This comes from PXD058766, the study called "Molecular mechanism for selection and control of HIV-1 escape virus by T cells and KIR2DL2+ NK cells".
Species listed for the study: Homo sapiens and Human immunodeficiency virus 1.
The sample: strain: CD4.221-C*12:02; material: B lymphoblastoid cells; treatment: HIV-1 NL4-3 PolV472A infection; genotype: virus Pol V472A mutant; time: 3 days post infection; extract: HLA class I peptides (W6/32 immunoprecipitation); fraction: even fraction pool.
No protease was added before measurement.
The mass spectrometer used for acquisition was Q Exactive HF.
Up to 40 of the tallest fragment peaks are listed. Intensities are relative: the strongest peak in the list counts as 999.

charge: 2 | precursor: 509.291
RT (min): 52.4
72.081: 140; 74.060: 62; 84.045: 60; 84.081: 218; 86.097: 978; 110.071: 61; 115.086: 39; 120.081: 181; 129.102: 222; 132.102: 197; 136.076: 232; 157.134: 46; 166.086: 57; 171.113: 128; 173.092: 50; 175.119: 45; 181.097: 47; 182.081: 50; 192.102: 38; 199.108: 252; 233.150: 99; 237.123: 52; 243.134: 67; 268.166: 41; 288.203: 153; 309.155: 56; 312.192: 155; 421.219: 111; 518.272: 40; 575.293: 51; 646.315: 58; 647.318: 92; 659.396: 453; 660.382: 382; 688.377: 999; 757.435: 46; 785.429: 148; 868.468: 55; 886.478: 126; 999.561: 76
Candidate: YTRPGLPTL - 0.99
Elemental formula: C47H76N12O13 | Source protein: Zinc finger protein 512B (ZNF512B, Q96KM6) | Neutral mass: 1016.567 Da | Order not shown by the fragments: Y1-R3
What each peak is:
mz,ion
132.102,y1
233.150,y2
421.219,b3
518.272,b4
575.293,b5
688.377,b6
785.429,b7
886.478,b8
312.192,y3-H2O
868.468,b8-H2O
237.123,a2
660.382,a6
757.435,a7
171.113,internal GL
181.097,internal PT-H2O
199.108,internal PT
268.166,internal PGL
74.060,Imm-T
86.097,Imm-L/I
136.076,Imm-Y